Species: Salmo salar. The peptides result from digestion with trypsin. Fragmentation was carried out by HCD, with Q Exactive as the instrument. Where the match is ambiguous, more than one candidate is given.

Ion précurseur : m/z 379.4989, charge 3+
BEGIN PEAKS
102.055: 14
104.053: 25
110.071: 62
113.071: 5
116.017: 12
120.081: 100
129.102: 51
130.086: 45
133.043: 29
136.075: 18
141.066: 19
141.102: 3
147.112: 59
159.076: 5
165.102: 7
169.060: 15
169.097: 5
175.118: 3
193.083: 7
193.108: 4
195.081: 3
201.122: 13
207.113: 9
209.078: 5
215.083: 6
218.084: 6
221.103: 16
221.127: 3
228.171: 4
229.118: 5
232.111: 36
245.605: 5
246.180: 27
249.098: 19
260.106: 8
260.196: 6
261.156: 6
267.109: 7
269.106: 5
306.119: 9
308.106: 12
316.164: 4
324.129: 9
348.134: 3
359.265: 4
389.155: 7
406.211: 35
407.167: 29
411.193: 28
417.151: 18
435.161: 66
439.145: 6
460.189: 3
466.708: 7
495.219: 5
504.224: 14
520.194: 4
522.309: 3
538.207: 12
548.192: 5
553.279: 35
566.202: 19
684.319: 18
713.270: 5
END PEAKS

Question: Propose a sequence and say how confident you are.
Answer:
  EGEHMFC[Carbamidomethyl]VK (secure, 99%)

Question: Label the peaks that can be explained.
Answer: immonium F 120.081; b4-H2O 435.161; immonium H 110.071; y1 147.112; y1-H2O 129.102; y1-NH3 130.086; int. C[Carbamidomethyl]V-CO 232.111; y3 406.211; y4 553.279; immonium C(cam) 133.043; y6++ 411.193; y2 246.180; immonium M 104.053; int. EH-H2O 249.098; b5-H2O 566.202; y5 684.319; b2-H2O 169.060; a1 102.055; y8++ 504.224; int. FC[Carbamidomethyl] 308.106; int. GEH-H2O 306.119; int. GEH 324.129; int. C[Carbamidomethyl]V 260.106; int. EH 267.109; y7-H2O++ 466.708; int. MFC[Carbamidomethyl] 439.145; b4-H2O++ 218.084; int. HM 269.106; y8-H2O++ 495.219; b6-H2O 713.270; a2 159.076; y2-H2O 228.171

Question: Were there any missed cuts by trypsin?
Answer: Missed sites: 0.

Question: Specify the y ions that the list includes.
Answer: y1, y2, y3, y4, y5, y6 and y8.

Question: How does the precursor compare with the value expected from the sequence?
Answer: Against the calculated m/z of 379.5003, the error is -3.7 ppm.

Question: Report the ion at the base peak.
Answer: The peak at m/z 120.081 belongs to immonium F, i.e. the immonium ion of phenylalanine.